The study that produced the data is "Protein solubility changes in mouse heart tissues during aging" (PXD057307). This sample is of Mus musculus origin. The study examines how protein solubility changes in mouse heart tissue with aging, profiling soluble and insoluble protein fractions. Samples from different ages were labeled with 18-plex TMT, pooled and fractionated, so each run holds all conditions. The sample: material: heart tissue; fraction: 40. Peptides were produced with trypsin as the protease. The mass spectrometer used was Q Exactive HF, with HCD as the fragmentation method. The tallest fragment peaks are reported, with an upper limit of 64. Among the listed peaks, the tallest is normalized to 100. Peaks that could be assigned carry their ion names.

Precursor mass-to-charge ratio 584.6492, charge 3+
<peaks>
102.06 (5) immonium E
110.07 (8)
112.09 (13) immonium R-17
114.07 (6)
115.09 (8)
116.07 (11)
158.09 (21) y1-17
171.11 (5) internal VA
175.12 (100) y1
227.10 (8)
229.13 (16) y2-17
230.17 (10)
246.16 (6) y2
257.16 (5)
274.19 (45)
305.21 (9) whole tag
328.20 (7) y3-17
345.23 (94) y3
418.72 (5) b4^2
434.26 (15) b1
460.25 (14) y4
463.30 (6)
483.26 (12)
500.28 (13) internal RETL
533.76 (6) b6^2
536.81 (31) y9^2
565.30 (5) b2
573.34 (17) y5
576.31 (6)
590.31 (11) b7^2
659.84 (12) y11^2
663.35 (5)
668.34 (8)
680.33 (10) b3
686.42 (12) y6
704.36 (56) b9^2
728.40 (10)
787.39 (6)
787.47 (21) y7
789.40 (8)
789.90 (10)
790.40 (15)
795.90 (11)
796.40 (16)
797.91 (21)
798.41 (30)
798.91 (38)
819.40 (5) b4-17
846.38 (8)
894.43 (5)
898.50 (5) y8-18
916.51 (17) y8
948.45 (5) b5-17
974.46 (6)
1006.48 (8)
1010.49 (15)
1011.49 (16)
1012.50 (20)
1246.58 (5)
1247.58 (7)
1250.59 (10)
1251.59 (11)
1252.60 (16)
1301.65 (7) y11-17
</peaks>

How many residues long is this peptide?
The peptide is 12 residues long.

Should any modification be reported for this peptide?
Yes, the peptide is modified: a TMTpro tag on the N-terminus.

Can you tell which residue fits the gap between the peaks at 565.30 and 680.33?
It works out to 115.03, which fits aspartate (D) (residue mass 115.03).

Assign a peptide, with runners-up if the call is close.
{"[TMTpro]-EMDRETLIDVAR": "99%"}

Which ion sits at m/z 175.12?
It is y1 at m/z 175.12: the last residue (R), charge 1+.